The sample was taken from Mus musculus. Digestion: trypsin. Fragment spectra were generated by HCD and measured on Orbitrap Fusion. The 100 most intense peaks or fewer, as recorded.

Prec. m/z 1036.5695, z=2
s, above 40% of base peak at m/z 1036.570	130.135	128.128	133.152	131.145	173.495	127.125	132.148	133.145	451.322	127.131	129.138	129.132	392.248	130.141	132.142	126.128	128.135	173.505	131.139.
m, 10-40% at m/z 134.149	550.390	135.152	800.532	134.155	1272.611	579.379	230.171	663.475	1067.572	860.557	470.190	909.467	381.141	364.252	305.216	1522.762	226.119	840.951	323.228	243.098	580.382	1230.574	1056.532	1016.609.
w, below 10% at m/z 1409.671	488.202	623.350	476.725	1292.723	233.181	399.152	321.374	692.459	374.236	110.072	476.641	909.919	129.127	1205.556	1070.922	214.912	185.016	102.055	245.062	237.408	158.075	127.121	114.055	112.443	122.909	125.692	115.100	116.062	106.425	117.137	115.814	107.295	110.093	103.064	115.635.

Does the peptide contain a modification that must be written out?
Reportable modification: yes; a TMTpro tag on the N-terminus and a TMTpro tag on K12.

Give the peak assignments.
immonium E (102.055); immonium H (110.072); reporter ion (126.128); reporter ion (127.121); reporter ion (127.125); reporter ion (127.131); reporter ion (128.128); reporter ion (128.135); reporter ion (129.127); reporter ion (129.132); reporter ion (129.138); reporter ion (130.135); reporter ion (130.141); reporter ion (131.139); reporter ion (131.145); reporter ion (132.142); reporter ion (132.148); reporter ion (133.145); reporter ion (133.152); reporter ion (134.149); reporter ion (134.155); reporter ion (135.152); intact tag (305.216); a1 (364.252); b1 (392.248); y1 (451.322); y2 (550.390); y3 (663.475); y4 (800.532); y11^2+ (840.951); b5 (909.467); y6 (1016.609); precursor^2+ (1036.570); b6 (1056.532); b8 (1272.611); y8 (1292.723); b9 (1409.671); b10 (1522.762)

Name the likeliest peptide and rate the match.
{"(tmtpro)-SPYQEFTDHLVK(tmtpro)": "99%"}